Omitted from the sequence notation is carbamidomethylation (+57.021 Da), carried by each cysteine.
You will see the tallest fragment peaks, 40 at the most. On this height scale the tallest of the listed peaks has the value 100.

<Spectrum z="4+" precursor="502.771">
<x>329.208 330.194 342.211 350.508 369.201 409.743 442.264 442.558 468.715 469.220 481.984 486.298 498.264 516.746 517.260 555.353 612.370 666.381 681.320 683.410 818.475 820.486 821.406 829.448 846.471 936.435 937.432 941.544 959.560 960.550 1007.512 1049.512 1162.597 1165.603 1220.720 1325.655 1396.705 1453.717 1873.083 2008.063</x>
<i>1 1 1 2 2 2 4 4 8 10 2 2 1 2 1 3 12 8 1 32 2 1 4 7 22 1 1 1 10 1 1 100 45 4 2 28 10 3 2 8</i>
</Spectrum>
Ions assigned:
| m/z | ion |
|---|---|
| 369.201 | y3 +GHR |
| 821.406 | y7 |
| 936.435 | y8 +D |
| 468.715 | y8(2+) |
| 1049.512 | y9 +I |
| 350.508 | y9(3+) |
| 1162.597 | y10 +I |
| 1325.655 | y11 +Y |
| 442.558 | y11(3+) |
| 1396.705 | y12 +A |
| 1453.717 | y13 +G |
| 442.264 | b3 +LK[+86.0368]N |
| 555.353 | b4 +L |
| 612.370 | b5 +G |
| 683.410 | b6 +A |
| 342.211 | b6(2+) |
| 846.471 | b7 +Y |
| 959.560 | b8 +I |
| 516.746 | y9-NH3(2+) |
| 666.381 | b6-NH3 |
| 829.448 | b7-NH3 |
| 941.544 | b8-H2O |
| 818.475 | a7 |
| 498.264 | precursor-H2O(4+) |
| 2008.063 | precursor |
| 937.432 | y8 iso1 |
Rank 1: LK[+86.0368]NLGAYIIDSDHLGHR [0.35]
Measured neutral mass: 2007.055 Da

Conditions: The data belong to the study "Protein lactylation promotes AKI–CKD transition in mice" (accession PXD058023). Derived from Mus musculus. Conditions of this sample: material: kidney. The digesting enzyme was trypsin. The mass spectrometer was timsTOF Pro. Note that fragments of known charge are reported as if singly charged.